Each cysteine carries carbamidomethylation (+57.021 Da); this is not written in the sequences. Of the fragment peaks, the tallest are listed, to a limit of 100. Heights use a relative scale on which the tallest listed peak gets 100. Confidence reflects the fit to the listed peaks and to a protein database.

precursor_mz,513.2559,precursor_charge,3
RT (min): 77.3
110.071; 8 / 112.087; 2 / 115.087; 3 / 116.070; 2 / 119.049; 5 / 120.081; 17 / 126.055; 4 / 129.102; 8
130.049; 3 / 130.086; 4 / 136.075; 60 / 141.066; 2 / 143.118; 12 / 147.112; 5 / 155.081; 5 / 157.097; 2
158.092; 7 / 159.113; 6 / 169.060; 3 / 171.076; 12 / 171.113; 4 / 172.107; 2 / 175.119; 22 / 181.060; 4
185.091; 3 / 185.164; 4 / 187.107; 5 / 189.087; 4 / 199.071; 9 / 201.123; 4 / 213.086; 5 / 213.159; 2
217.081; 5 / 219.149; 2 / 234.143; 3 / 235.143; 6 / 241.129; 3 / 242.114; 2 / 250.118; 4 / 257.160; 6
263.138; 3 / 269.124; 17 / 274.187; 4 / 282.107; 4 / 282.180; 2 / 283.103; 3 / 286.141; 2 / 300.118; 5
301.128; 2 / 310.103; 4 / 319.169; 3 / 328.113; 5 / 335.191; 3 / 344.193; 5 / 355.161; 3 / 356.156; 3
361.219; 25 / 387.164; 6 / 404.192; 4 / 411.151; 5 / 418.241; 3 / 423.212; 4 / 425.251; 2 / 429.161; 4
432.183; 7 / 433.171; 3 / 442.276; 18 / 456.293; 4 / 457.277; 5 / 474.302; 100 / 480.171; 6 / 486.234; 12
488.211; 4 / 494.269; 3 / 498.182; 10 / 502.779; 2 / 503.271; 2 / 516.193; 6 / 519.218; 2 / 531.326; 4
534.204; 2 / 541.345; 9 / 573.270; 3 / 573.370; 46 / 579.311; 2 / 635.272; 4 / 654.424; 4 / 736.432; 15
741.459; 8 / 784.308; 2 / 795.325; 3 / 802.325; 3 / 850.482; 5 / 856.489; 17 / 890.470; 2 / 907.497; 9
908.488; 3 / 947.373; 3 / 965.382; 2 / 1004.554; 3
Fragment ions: 175.119 y1; 274.187 y2; 361.219 y3; 474.302 y4; 573.370 y5; 736.432 y6; 850.482 y7; 907.497 y8; 1004.554 y9; 502.779 y9^2+; 217.081 b2; 534.204 b5; 802.325 b8; 965.382 b9; 158.092 y1-NH3; 257.160 y2-NH3; 344.193 y3-NH3; 172.107 y3-H2O^2+; 456.293 y4-H2O; 457.277 y4-NH3; 890.470 y8-NH3; 494.269 y9-NH3^2+; 199.071 b2-H2O; 328.113 b3-H2O; 429.161 b4-H2O; 516.193 b5-H2O; 784.308 b8-H2O; 947.373 b9-H2O; 189.087 a2; 155.081 PG internal; 157.097 SP-CO internal; 159.113 SV-CO internal; 185.091 SP internal; 185.164 VL-CO internal; 187.107 SV internal; 201.123 LS internal; 213.159 VL internal; 235.143 YV-CO internal; 242.114 SPG internal; 263.138 YV internal; 269.124 PGN internal; 356.156 SPGN internal; 112.087 immonium R-NH3; 136.075 immonium Y
Candidate peptides:
1) ESETSPGNYVLSVR, 99%
Elemental formula: C65H104N18O25; Backbone bonds with an ion: 10 of 13; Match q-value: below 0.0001; Source protein: Tyrosine-protein kinase (MEDL_6393, A0A8S3Q462); Position in protein: 163-176; Residues whose order the peaks leave open: E1-S2, E3-S5
Probable co-eluting peptide: AVDSLVPIGR, charge 2, m/z 513.80; its peaks: 171.113 b2; 286.141 b3; 442.276 y4; 541.345 y5; 654.424 y6; 741.459 y7; 856.489 y8

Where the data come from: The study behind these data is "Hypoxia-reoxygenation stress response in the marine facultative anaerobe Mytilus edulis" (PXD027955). The sample is from Mytilus edulis. Conditions of this sample: material: digestive gland mitochondria; extract: phosphoprotein enrichment; treatment: normoxic control. Proteolysis: trypsin. Data were collected on Q Exactive.